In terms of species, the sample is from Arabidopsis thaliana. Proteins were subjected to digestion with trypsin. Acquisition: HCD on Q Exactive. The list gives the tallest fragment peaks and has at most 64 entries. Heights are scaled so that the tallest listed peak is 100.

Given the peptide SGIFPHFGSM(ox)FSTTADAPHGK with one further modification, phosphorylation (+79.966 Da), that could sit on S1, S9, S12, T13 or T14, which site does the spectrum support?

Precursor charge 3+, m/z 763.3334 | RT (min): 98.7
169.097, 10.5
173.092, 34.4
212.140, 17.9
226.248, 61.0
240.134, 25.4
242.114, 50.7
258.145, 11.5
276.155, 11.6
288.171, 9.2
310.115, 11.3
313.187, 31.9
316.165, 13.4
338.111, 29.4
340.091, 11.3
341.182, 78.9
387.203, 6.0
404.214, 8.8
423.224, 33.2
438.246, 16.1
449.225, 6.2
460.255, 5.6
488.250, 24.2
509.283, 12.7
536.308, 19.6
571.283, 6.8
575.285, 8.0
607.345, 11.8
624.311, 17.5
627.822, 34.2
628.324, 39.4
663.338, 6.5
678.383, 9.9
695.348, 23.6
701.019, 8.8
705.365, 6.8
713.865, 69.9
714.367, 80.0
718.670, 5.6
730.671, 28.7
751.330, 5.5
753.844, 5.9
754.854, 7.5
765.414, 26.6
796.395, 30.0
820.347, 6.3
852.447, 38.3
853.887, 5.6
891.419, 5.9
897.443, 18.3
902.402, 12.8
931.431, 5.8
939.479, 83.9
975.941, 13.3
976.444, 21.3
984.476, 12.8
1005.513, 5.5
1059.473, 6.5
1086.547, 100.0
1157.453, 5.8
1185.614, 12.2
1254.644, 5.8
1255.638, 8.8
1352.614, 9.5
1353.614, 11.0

The site that agrees with b3 at 338.111, y17(2+) at 902.402 and y18(2+) at 975.941 is S1 and not S9. The observation of b3 at 338.111, y17(2+) at 902.402 and y18(2+) at 975.941 is consistent with S1 and inconsistent with S12. ion(s): b3 at 338.111, y9 at 897.443 and y18(2+) at 975.941 | fits: S1 | does not fit: T13. site: S1 | peptide: S(ph)GIFPHFGSM(ox)FSTTADAPHGK.

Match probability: 99%
Interpreted peaks: b3-H3PO4 240.13 | a3 310.12 | b3 338.11 | b4-H3PO4 387.20 | y4 438.25 | y9(2+) 449.23 | y5 509.28 | y6 624.31 | y7 695.35 | prec-H3PO4(3+) 730.67 | y8 796.40 | y16(2+) 853.89 | y9 897.44 | y17(2+) 902.40 | y18(2+) 975.94 | y18(2+) isotope 976.44 | y10 984.48 | b10-H3PO4 1059.47 | b10 1157.45